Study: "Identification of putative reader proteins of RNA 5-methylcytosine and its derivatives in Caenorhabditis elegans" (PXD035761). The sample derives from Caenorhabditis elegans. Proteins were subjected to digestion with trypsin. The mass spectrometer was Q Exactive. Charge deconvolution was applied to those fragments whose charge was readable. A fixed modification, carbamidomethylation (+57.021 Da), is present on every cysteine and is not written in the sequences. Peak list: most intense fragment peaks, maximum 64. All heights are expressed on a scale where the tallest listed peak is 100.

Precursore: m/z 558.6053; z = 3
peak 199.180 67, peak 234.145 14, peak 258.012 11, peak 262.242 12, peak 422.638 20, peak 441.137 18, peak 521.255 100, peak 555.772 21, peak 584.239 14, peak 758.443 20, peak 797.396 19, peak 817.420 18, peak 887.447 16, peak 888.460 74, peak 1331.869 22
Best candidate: ENQTQIYYITGESK (60%); anything else (40%)
Peak labels: 521.26 = y5 | 797.40 = y7 | 584.24 = b5-NH3 | 234.15 = y2